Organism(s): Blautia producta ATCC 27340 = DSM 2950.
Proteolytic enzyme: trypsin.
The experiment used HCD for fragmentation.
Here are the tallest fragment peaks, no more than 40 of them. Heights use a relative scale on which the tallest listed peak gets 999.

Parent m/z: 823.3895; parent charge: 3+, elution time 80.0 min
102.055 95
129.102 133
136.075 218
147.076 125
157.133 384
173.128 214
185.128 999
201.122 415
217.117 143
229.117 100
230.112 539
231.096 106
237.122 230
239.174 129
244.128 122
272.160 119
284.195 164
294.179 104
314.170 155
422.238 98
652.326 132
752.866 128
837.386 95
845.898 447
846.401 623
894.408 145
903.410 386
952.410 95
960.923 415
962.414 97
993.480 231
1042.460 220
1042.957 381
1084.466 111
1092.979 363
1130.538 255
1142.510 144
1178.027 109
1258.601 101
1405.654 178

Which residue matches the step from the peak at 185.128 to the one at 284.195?
A difference of 99.067 is observed; it matches valine (V), residue mass 99.068.

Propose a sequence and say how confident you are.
{"IAVTYDN[+0.9840]GEVFQHFGHTEQFK": 0.99}

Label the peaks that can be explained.
b2 (185.128), y7 (846.401), y14 2+ (845.898), internal VT (201.122), y16 2+ (960.923), y15 2+ (903.410), a2 (157.133), y17 2+ M+1 (1042.957), y18 2+ (1092.979), y9 (1130.538), y8 (993.480), y17 2+ (1042.460), immonium Y (136.075), internal VT-CO (173.128), y11 (1405.654), b3 (284.195), y15-H2O 2+ (894.408), y19 2+ (1142.510), y1-H2O (129.102), y5 (652.326), y12 2+ (752.866), internal AVT (272.160), y18-NH3 2+ (1084.466), y20 2+ (1178.027), internal TE (231.096), y2 (294.179), y10 (1258.601), internal EV (229.117), y3 (422.238), y14-NH3 2+ (837.386), y16-NH3 2+ (952.410), immonium E (102.055)

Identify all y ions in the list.
y2, y3, y5, y7, y8, y9, y10, y11, y12, y14, y15, y16, y17, y18, y19 and y20.

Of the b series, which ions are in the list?
b2 and b3.

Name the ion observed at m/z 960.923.
At m/z 960.923 the ion is y16 2+, which denotes the last 16 residues (DNGEVFQHFGHTEQFK), charge 2+.

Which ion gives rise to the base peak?
The signal at m/z 185.128 is annotated b2: the first 2 residues (IA), charge 1+.